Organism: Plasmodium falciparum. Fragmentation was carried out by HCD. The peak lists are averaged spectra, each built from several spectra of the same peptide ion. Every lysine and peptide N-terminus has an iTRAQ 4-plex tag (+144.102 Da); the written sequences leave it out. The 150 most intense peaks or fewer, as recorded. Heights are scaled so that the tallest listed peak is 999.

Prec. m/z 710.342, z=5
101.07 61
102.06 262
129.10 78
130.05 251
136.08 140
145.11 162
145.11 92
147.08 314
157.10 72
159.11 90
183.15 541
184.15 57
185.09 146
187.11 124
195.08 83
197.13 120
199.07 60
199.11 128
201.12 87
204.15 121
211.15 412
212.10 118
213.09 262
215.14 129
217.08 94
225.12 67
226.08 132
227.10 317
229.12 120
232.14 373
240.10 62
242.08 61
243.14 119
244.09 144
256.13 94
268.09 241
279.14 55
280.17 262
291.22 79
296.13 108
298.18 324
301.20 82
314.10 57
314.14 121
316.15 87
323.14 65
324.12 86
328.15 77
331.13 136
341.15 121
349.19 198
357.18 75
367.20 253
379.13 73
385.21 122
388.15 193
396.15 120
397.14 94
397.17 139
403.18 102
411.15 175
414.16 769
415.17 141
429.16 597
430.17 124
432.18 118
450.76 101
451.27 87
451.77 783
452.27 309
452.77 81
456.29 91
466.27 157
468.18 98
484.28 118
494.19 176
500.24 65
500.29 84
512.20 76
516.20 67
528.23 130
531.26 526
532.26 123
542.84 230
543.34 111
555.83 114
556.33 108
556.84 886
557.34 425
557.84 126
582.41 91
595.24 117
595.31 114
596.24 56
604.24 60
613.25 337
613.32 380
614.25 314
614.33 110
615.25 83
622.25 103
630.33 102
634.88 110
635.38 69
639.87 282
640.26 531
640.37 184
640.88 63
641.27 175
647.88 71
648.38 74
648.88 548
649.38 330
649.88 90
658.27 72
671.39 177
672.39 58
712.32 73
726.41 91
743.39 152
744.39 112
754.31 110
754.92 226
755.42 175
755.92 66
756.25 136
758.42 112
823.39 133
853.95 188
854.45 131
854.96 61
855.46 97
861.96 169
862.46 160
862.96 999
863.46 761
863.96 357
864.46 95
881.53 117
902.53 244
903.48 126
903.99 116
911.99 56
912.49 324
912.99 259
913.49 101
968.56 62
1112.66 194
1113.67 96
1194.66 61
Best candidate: SPSDVKPLPSPDTDVPLSSVEIENPETS(+79.97)DQ [75%]; else SPSDVKPLPSPDTDVPLSSVEIENPET(+79.97)SDQ [10%]
The fragments leave the site open.
Explained peaks, assuming the first: 101.07: immonium Q, 102.06: immonium E, 130.05: y1-NH3, 145.11: whole tag, 147.08: y1, 204.15: a1, 232.14: b1, 244.09: y2-H2O, 280.17: internal-LPS-H2O, 296.13: internal-PDT-H2O, 298.18: internal-LPS, 301.20: a2, 314.14: internal-PDT, 316.15: internal-TDV, 323.14: internal-ENP-H2O, 328.15: internal-PET, 331.13: y3-H3PO4, 341.15: internal-ENP, 357.18: internal-IEN, 385.21: internal-PLSS, 397.17: internal-PSPD, 403.18: internal-SSVE, 429.16: internal-PDTD, 430.17: internal-PDTD M+1, 432.18: y4-H3PO4, 451.77: b6++, 452.27: b6++ M+1, 452.77: b6++ M+2, 484.28: internal-PLSSV, 500.29: b7++, 528.23: internal-PDTDV, 531.26: b4, 532.26: b4 M+1, 556.84: b8++, 557.34: b8++ M+1, 557.84: b8++ M+2, 582.41: internal-VKPL, 613.25: internal-PSPDTD, 613.32: internal-PLSSVE, 614.33: internal-PLSSVE M+1, 630.33: b5, 639.87: b10-H2O++, 640.37: b10-H2O++ M+1, 640.88: b10-H2O++ M+2, 648.88: b10++, 649.38: b10++ M+1, 649.88: b10++ M+2, 658.27: y6-H3PO4, 671.39: internal-PSDVK, 672.39: internal-PSDVK M+1, 754.92: b12++, 755.42: b12++ M+1, 755.92: b12++ M+2, 756.25: y6, 853.95: b14-H2O++, 854.45: b14-H2O++ M+1, 854.96: b14-H2O++ M+2, 855.46: b14-H2O++ M+3, 862.96: b14++, 863.46: b14++ M+1, 863.96: b14++ M+2, 864.46: b14++ M+3, 902.53: b6, 903.48: b15-H2O++, 903.99: b15-H2O++ M+1, 912.49: b15++, 912.99: b15++ M+1, 913.49: b15++ M+2, 1112.66: b8, 1113.67: b8 M+1